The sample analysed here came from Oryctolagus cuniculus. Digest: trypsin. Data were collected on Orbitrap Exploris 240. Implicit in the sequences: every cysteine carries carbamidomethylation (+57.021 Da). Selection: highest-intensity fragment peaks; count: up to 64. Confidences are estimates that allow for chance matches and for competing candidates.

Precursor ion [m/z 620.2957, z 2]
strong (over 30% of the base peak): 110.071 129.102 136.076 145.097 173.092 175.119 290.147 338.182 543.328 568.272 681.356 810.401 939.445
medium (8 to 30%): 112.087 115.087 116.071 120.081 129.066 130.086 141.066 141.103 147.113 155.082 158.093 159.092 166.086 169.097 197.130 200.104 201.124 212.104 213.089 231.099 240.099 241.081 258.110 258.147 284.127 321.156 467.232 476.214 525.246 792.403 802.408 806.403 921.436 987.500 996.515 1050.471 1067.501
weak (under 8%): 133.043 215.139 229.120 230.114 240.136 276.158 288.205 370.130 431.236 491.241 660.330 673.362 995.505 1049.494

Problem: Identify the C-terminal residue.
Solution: R = arginine.

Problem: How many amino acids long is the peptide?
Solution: Residue count: 10.

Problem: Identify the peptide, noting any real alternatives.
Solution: TAQEEITEYR [0.99]

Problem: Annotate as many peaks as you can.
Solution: y1 175.12 | y2 338.18 | y3 467.23 | y4 568.27 | y5 681.36 | y6 810.40 | y7 939.45 | y8 1067.50 | b2 173.09 | y1-NH3 158.09 | y2-NH3 321.16 | y7-H2O 921.44 | y8-H2O 1049.49 | y8-NH3 1050.47 | y8-H2O^2 525.25 | b2-H2O 155.08 | b3-NH3 284.13 | a2 145.10 | int IT-H2O 197.13 | int AQ 200.10 | int TE-H2O 213.09 | int IT 215.14 | int QE-CO 230.11 | int TE 231.10 | int QE-H2O 240.10 | int QE 258.11 | imm(R-NH3) 112.09 | imm(Y) 136.08

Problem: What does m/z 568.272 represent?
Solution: m/z 568.272 is assigned as y4, that is, the last 4 residues (TEYR), charge 1+.

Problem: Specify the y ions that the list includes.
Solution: y1, y2, y3, y4, y5, y6, y7 and y8.

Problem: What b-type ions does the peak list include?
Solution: b2.